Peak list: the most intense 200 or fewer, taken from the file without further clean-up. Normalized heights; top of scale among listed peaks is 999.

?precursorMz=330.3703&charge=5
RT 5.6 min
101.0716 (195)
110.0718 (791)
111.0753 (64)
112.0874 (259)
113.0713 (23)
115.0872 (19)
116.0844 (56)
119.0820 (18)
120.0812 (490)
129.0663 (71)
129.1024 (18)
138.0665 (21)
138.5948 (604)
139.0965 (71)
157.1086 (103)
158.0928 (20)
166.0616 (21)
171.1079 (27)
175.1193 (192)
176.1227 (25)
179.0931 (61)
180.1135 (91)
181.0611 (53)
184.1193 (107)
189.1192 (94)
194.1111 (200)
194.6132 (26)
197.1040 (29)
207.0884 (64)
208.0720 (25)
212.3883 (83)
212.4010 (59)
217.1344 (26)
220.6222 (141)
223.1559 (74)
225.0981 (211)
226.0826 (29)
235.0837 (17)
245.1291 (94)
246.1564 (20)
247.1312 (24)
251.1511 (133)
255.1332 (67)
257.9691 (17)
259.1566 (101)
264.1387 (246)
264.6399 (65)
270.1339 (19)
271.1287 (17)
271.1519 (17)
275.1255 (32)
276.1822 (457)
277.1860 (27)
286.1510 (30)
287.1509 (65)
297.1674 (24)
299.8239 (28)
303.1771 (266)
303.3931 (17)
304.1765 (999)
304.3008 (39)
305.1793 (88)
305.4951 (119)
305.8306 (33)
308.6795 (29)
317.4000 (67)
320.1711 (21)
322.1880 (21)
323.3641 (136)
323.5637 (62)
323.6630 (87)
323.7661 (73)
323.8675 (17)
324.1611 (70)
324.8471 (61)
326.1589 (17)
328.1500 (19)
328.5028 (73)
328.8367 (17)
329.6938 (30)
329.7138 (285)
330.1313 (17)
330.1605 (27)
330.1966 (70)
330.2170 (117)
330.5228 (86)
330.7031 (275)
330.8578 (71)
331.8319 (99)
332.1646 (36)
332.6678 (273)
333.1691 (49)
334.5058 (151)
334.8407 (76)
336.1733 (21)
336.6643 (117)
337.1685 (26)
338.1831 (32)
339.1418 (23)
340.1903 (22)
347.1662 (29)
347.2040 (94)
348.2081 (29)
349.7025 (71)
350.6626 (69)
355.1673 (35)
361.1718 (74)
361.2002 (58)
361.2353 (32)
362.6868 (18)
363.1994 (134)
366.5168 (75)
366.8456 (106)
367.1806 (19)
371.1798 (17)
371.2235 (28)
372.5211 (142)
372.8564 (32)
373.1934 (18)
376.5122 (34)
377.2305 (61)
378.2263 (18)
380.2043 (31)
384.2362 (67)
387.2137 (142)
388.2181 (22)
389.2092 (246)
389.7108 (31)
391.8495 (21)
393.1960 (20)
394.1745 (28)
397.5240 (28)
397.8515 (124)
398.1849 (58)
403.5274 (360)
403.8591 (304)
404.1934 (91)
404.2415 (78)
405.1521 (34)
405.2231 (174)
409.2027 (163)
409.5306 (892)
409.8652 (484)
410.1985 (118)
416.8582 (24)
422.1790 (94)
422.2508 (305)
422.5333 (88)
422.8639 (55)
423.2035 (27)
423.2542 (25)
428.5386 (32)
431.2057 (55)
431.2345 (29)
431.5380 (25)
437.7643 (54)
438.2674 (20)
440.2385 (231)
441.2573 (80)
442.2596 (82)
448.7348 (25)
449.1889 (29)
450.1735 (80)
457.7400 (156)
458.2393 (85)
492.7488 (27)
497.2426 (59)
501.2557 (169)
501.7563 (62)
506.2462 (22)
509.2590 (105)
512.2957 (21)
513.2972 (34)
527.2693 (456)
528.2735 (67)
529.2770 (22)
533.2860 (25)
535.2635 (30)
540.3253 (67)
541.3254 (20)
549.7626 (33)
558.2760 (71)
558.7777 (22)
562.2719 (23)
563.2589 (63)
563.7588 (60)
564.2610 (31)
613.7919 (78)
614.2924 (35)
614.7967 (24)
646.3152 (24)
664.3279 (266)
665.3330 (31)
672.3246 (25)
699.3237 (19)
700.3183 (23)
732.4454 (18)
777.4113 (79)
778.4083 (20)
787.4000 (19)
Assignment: RFTQNSHLHSHQR (confidence 0.99)
PTMs: none | Molecular formula: C69H106N28O20 | Bonds covered: 11 of 12 | From protein: Zinc finger protein 224 (ZNF224, Q9NZL3) | Location: 492-504 | Organism: Homo sapiens | Residues the ladder does not order: R1-F2
Assigned peaks: 101.0716 is imm. Q; 110.0718 is imm. H; 111.0753 is imm. H+i; 112.0874 is imm. R-NH3; 120.0812 is imm. F; 157.1086 is y1-H2O; 158.0928 is y1-NH3; 175.1193 is y1; 176.1227 is y1+i; 194.1111 is b3-H2O²⁺; 194.6132 is b3-H2O²⁺+i; 197.1040 is internal SH-CO; 207.0884 is internal SH-H2O; 220.6222 is y3²⁺; 223.1559 is internal HL-CO; 225.0981 is internal SH; 251.1511 is internal HL; 255.1332 is y4-H2O²⁺; 264.1387 is y4²⁺; 264.6399 is y4²⁺+i; 276.1822 is a2; 277.1860 is a2+i; 286.1510 is y2-NH3; 287.1509 is b2-NH3; 303.1771 is y2; 304.1765 is b2; 305.1793 is b2+i; 305.4951 is y7³⁺; 305.8306 is y7³⁺+i; 320.1711 is internal SHL-H2O; 323.6630 is y5-H2O²⁺; 324.1611 is y5-H2O²⁺+i; 332.6678 is y5²⁺; 333.1691 is y5²⁺+i; 334.5058 is y8³⁺; 334.8407 is y8³⁺+i; 338.1831 is internal SHL; 339.1418 is internal NSH; 372.5211 is y9³⁺; 372.8564 is y9³⁺+i; 373.1934 is y9³⁺+2i; 377.2305 is a3; 380.2043 is y6-H2O²⁺; 387.2137 is b3-H2O; 388.2181 is b3-H2O+i; 389.2092 is y6²⁺; 389.7108 is y6²⁺+i; 405.2231 is b3; 440.2385 is y3; 448.7348 is y7-H2O²⁺; 457.7400 is y7²⁺; 458.2393 is y7²⁺+i; 501.2557 is y8²⁺; 501.7563 is y8²⁺+i; 509.2590 is y4-H2O; 527.2693 is y4; 528.2735 is y4+i; 529.2770 is y4+2i; 533.2860 is b4; 549.7626 is y9-NH3²⁺; 558.2760 is y9²⁺; 558.7777 is y9²⁺+i; 613.7919 is y10-NH3²⁺; 614.2924 is y10-NH3²⁺+i; 614.7967 is y10-NH3²⁺+2i; 646.3152 is y5-H2O; 664.3279 is y5; 665.3330 is y5+i; 777.4113 is y6; 778.4083 is y6+i

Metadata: Sampled organism(s): Homo sapiens. The sample: strain: U2OS; material: cells; method: Q Exactive HF; fraction: F6. Peptides were generated by digestion with trypsin. Ions fragmented via HCD.